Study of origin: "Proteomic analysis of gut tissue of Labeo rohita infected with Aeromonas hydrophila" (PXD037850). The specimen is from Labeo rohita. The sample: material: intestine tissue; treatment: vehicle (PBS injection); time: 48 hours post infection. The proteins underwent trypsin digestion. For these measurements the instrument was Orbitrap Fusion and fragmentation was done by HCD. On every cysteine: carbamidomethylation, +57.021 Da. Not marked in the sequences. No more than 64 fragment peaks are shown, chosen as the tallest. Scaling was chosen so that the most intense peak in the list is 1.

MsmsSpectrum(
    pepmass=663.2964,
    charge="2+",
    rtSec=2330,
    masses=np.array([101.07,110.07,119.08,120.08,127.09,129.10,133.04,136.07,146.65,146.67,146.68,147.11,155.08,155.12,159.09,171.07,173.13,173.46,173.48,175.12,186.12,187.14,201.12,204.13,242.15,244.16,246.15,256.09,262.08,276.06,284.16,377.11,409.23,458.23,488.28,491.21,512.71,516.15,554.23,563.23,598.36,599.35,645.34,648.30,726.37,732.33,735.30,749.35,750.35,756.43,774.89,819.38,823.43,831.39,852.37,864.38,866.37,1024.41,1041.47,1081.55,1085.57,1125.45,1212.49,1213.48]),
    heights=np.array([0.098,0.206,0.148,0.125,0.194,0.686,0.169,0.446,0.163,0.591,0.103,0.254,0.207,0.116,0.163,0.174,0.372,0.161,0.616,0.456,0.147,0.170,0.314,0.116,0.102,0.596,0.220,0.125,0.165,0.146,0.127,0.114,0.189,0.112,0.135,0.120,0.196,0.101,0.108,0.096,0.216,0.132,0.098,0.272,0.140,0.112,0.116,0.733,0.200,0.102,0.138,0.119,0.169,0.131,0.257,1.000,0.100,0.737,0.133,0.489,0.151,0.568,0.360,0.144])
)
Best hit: LSTCDTCEIAR
How sure: 0.99
Modifications: only the fixed ones
Elemental formula: C51H88N16O21S2
Monoisotopic mass: 1324.5751 Da
Precursor mass error: +2.3 ppm
Share of listed intensity explained: 39%
Bonds covered: 9 of 10
Neutral mass: 1324.578 Da
Fragment assignments:
175.12 y(1)
246.15 y(2)
488.28 y(4)
648.30 y(5)
749.35 y(6)
864.38 y(7)
1024.41 y(8)
512.71 y(8)++
1125.45 y(9)
563.23 y(9)++
1212.49 y(10)
201.12 b(2)
732.33 y(6)-NH3
554.23 y(9)-H2O++
284.16 b(3)-H2O
173.13 a(2)
377.11 internal TCD
133.04 immonium C(cam)